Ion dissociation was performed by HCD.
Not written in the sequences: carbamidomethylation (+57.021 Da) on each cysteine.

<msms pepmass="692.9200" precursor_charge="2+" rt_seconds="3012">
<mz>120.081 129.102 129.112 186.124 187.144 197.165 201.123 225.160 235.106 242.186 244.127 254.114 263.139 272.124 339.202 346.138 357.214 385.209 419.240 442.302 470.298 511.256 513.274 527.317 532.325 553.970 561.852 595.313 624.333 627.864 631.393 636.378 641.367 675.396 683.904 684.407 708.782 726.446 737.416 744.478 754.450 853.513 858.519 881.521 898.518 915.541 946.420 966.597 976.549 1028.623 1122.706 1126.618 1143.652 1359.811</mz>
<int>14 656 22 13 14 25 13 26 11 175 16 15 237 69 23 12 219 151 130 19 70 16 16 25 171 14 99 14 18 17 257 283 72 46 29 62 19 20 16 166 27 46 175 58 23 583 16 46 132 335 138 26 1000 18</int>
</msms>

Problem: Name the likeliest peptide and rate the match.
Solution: LKDLGNLVLRPF
Estimated probability: 99%

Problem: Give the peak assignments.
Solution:
- y10, 1143.65
- y8, 915.54
- y9, 1028.62
- y11(2+), 636.38
- y5, 631.39
- y2, 263.14
- b3, 357.21
- b2, 242.19
- y7, 858.52
- y4, 532.33
- y6, 744.48
- b10, 1122.71
- y3, 419.24
- b10(2+), 561.85
- b6, 641.37
- b4, 470.30
- precursor-17(2+), 684.41
- b8, 853.51
- b9, 966.60
- b7, 754.45
- b2-17, 225.16
- y10-17, 1126.62
- b5, 527.32
- b3-18, 339.20
- y8-17, 898.52
- immonium R, 129.11
- a4, 442.30
- b6-17, 624.33
- y11-17(2+), 627.86
- b7-17, 737.42
- immonium F, 120.08

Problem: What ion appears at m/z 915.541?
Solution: Assignment for m/z 915.541: y8, i.e. the last 8 residues (GNLVLRPF), charge 1+.

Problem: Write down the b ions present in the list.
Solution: b2, b3, b4, b5, b6, b7, b8, b9 and b10.

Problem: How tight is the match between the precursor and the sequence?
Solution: Error +1.2 ppm vs. calculated m/z 692.9192.